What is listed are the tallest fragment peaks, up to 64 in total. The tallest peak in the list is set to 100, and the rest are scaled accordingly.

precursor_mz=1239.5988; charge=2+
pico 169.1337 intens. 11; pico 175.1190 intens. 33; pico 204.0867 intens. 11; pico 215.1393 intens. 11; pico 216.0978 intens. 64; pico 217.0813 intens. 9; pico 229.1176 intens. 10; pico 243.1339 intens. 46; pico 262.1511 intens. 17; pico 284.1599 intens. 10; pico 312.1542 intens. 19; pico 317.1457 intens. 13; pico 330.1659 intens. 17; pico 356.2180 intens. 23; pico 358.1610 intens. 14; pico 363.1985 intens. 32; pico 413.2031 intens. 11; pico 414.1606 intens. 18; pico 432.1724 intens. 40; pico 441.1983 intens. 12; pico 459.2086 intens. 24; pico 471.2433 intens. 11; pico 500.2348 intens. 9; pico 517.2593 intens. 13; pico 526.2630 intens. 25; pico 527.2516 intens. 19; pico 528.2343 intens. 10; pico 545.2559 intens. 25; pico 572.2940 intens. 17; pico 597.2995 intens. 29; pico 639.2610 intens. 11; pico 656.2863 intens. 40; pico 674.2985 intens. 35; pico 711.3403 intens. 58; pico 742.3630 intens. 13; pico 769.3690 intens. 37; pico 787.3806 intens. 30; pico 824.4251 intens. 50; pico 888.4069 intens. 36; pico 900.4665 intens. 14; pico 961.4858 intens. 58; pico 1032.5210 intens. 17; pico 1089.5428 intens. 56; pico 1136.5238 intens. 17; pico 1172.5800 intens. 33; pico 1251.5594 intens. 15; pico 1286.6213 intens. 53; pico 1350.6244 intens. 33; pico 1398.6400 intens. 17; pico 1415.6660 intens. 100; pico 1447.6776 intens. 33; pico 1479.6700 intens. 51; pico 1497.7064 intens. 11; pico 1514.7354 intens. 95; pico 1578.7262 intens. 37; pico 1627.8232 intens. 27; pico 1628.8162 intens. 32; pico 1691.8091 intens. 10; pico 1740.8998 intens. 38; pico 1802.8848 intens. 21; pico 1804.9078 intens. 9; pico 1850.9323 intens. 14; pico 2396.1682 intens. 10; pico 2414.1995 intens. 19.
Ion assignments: 175.1190 -> y1+ | 215.1393 -> int(LE-CO) | 216.0978 -> b2+ | 217.0813 -> int(TD) | 229.1176 -> int(DL) | 243.1339 -> int(LE) | 262.1511 -> y2+ | 312.1542 -> int(TDL-H2O) | 317.1457 -> b3+ | 330.1659 -> int(TDL) | 356.2180 -> int(LEL) | 358.1610 -> int(DLE) | 363.1985 -> y3+ | 414.1606 -> b4-H2O+ | 432.1724 -> b4+ | 459.2086 -> int(TDLE) | 471.2433 -> int(DLEL) | 517.2593 -> a5+ | 526.2630 -> y4+ | 528.2343 -> b5-NH3+ | 545.2559 -> b5+ | 597.2995 -> y5+ | 656.2863 -> b6-H2O+ | 674.2985 -> b6+ | 711.3403 -> y6+ | 769.3690 -> b7-H2O+ | 787.3806 -> b7+ | 824.4251 -> y7+ | 900.4665 -> b8+ | 961.4858 -> y8+ | 1032.5210 -> y9+ | 1089.5428 -> y10+ | 1172.5800 -> y11-CH4SO+ | 1286.6213 -> y12-CH4SO+ | 1350.6244 -> y12+ | 1415.6660 -> y13-CH4SO+ | 1479.6700 -> y13+ | 1514.7354 -> y14-CH4SO+ | 1578.7262 -> y14+ | 1627.8232 -> y15-CH4SO+ | 1628.8162 -> y15-CH4SO+ isotope | 1691.8091 -> y15+ | 1740.8998 -> y16-CH4SO+ | 1804.9078 -> y16+
Peptide: SQTDLELLVENM(ox)GAHLNAYTSR
Confidence: almost certain, 99%
Mods: oxidation on M12 | Calculated mass: 2477.1857 Da | Mass error: -1.1 ppm | Bonds covered: 19 of 21 | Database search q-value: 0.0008 | Order taken from the database: S1-Q2, N11-M12

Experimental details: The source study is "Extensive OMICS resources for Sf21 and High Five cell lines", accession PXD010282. Organisms in this study: Spodoptera frugiperda and Trichoplusia ni. Sample details: strain: Sf21; material: cells; extract: tryptic peptides, high pH reversed-phase prefractionated; method: MaxQuant Andromeda peak list, HCD FTMS. For digestion, trypsin was used. Charge deconvolution was applied to those fragments whose charge was readable.